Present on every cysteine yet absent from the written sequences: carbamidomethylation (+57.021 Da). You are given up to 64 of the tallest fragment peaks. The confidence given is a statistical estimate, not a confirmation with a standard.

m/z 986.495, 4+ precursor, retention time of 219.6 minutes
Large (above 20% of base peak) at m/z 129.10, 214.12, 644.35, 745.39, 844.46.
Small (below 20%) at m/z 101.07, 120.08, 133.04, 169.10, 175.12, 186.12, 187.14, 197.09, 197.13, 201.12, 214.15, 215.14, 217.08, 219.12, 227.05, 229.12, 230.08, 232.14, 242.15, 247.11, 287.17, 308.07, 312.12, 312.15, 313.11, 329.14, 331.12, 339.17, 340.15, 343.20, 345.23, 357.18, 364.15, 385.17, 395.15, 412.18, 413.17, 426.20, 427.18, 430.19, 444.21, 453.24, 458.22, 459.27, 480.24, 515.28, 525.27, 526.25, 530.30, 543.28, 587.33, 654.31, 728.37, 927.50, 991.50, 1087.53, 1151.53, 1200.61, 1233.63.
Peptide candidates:
1) VNDTIQIDLETGKITDFIKFDTGNLCM[Oxidation]VTGGANLGR [very likely, 90%]
PTMs: oxidation on M27; Elemental formula: C169H276N46O58S2; Matched intensity: 87%; Protein: Small ribosomal subunit protein eS4, X isoform (RPS4X, P62701); Protein positions: 156-191; Order not fixed by the main ion series: V1-N2, Q6-L25
Matched peaks: imm. Q 101.07, imm. F 120.08, imm. C(cam) 133.04, y1 175.12, a2 186.12, internal TI-CO 187.14, b2-NH3 197.09, internal TI-H2O 197.13, internal VT 201.12, b2 214.12, internal IQ-CO 214.15, internal TI 215.14, internal DT 217.08, internal M[Oxidation]V-CO 219.12, internal ID 229.12, internal ND 230.08, y2 232.14, internal IQ 242.15, internal M[Oxidation]V 247.11, internal TGK 287.17, internal CM[Oxidation] 308.07, b3-NH3 312.12, internal NDT-H2O 313.11, b3 329.14, internal NDT 331.12, internal TIQ 343.20, y3 345.23, internal QID 357.18, internal TDF 364.15, b4-H2O 412.18, b4-NH3 413.17, b4 430.19, internal NDTI 444.21, internal DTIQ 458.22, y4 459.27, a5 515.28, b5-H2O 525.27, b5-NH3 526.25, y5 530.30, b5 543.28, y6 587.33, y7 644.35, b6-NH3 654.31, y8-NH3 728.37, y8 745.39, y9 844.46, y10-CH4SO 927.50, y10 991.50, y11-CH4SO 1087.53, y11 1151.53, y12-CH4SO 1200.61

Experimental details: Taxon: Homo sapiens. Recorded for this sample: material: peripheral blood mononuclear cells; treatment: untreated control; extract: nuclear proteins; method: Q Exactive LC-MS/MS. Proteolysis was carried out with trypsin. The experiment used HCD for fragmentation.